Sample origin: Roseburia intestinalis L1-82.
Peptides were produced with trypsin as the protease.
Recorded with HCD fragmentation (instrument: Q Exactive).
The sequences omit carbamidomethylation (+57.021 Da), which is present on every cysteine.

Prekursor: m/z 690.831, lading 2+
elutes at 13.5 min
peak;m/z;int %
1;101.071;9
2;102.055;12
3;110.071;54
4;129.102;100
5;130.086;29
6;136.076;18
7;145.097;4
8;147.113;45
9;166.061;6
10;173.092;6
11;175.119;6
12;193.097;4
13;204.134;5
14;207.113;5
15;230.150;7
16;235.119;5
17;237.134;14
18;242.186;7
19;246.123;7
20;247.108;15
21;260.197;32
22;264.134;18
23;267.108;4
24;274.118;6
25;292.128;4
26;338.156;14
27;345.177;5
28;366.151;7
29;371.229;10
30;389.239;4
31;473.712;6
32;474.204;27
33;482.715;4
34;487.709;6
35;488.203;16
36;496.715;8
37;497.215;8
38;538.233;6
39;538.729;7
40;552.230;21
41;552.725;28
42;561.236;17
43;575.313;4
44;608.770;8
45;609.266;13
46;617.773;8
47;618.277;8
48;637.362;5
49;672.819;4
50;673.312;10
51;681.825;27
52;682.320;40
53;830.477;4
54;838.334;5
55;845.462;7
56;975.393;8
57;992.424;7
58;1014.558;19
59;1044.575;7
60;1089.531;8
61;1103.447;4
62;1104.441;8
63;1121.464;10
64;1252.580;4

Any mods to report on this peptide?
None.

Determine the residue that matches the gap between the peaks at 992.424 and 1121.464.
Delta = 129.040; match: glutamate (E) (residue mass 129.043).

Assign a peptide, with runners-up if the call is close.
1. QYEDRYHELK, probability 99%

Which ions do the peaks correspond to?
a1: 101.071
imm. E: 102.055
imm. H: 110.071
y1-18: 129.102
y1-17: 130.086
imm. Y: 136.076
y1: 147.113
y2-18: 242.186
y2: 260.197
a2: 264.134
int HE: 267.108
b2-18: 274.118
b2: 292.128
y3-18: 371.229
y3: 389.239
b7-18^2+: 487.709
b7-17^2+: 488.203
b7^2+: 496.715
b7^2+ isotope: 497.215
b8-18^2+: 552.230
b8-17^2+: 552.725
b8^2+: 561.236
b9-18^2+: 608.770
b9-17^2+: 609.266
b9^2+: 617.773
b9^2+ isotope: 618.277
prec-18^2+: 681.825
prec-17^2+: 682.320
b6-17: 838.334
y6: 845.462
b7-17: 975.393
b7: 992.424
y8: 1089.531
b8-18: 1103.447
b8-17: 1104.441
b8: 1121.464

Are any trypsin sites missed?
1 missed: after R5.